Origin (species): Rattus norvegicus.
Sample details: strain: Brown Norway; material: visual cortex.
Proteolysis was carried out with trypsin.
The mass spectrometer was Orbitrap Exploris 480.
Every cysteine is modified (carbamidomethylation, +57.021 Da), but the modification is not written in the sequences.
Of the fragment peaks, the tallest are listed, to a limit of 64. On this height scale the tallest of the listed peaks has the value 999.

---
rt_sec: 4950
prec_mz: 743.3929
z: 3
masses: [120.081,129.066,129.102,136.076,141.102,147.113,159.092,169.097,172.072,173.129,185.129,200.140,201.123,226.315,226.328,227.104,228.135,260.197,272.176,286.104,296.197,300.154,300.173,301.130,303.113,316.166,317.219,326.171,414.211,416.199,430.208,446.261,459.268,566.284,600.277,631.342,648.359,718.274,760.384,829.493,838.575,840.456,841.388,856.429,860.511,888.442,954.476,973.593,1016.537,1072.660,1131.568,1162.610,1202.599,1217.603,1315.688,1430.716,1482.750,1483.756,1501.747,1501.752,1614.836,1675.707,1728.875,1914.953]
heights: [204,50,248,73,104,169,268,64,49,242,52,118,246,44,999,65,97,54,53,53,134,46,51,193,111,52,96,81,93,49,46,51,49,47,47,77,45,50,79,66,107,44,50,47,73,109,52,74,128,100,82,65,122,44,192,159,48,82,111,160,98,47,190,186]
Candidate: LSIWNIADIADKQEANEGLK 99%
Calculated monoisotopic mass: 2227.1485 Da
Precursor error: +3.8 ppm
Intensity explained: 55%
Bonds covered: 17 of 19
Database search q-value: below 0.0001
Source protein: WD repeat-containing protein 7 (Wdr7, Q9ERH3)
Protein positions: 353-372
Protein's organism: Rattus norvegicus
Measured neutral mass: 2227.157 Da
Explained peaks: 147.113 (y1), 260.197 (y2), 317.219 (y3), 446.261 (y4), 631.342 (y6), 760.384 (y7), 888.442 (y8), 1016.537 (y9), 1131.568 (y10), 566.284 (y10++), 1202.599 (y11), 1315.688 (y12), 1430.716 (y13), 1501.752 (y14), 1614.836 (y15), 1728.875 (y16), 1914.953 (y17), 201.123 (b2), 129.102 (y1-H2O), 856.429 (y16-NH3++), 296.197 (b3-H2O), 173.129 (a2), 185.129 (internal IA), 200.140 (internal NI-CO), 228.135 (internal NI), 272.176 (internal IW-CO), 300.154 (internal IAD), 300.173 (internal IW), 301.130 (internal WN), 414.211 (internal IWN), 159.092 (imm W)